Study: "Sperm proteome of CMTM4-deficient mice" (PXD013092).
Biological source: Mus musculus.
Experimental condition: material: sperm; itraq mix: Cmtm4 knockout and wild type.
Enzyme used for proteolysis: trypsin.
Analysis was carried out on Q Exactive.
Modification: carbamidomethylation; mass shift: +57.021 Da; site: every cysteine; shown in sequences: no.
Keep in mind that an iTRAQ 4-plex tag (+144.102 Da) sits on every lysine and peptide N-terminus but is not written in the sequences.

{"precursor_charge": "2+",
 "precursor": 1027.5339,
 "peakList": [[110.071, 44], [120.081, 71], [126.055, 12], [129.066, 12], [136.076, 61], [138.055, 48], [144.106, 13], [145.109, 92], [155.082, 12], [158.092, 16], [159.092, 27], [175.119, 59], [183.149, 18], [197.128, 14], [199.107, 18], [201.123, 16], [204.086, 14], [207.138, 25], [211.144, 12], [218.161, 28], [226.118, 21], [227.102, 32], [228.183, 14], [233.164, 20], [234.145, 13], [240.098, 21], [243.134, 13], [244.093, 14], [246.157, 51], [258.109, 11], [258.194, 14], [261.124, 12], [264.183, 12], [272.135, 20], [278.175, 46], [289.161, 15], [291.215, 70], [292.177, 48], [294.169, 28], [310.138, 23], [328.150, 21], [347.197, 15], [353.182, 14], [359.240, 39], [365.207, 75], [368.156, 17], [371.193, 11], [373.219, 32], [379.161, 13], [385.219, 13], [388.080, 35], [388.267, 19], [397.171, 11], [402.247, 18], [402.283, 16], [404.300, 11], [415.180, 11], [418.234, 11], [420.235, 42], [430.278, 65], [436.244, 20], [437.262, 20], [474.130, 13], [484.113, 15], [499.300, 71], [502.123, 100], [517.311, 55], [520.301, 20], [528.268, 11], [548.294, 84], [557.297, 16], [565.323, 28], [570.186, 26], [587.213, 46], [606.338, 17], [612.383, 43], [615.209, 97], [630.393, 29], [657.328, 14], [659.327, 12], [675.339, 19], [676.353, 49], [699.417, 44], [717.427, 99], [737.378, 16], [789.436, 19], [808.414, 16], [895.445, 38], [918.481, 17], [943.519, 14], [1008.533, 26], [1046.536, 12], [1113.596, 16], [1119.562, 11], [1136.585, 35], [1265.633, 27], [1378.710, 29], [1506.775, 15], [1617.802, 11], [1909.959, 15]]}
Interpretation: FQQQLEQLSAMGFLNR, probability 99%
Mods: only the fixed ones
Molecular formula: C88[13C]3H144N25[15N]O26S
Calculated mass: 2053.0537 Da
Error: -0.2 ppm
Intensity explained: 31%
Protein match: Ubiquilin-1 (Ubqln1, Q8R317)
Residues: 540-555
Taxon: Mus musculus
Measured neutral mass: 2053.053 Da
Ion assignments: 120.081 Imm-F, 145.109 whole tag, 158.092 y1-17, 175.119 y1, 264.183 a1, 272.135 y2-17, 289.161 y2, 292.177 b1, 353.182 internal QLE-18, 371.193 internal QLE, 385.219 y3-17, 402.247 y3, 420.235 b2, 520.301 a3, 548.294 b3, 606.338 y5, 659.327 b4-17, 676.353 b4, 737.378 y6, 789.436 b5, 808.414 y7, 895.445 y8, 918.481 b6, 1008.533 y9, 1046.536 b7, 1119.562 y10-17, 1136.585 y10, 1265.633 y11, 1378.710 y12, 1506.775 y13, 1617.802 y14-17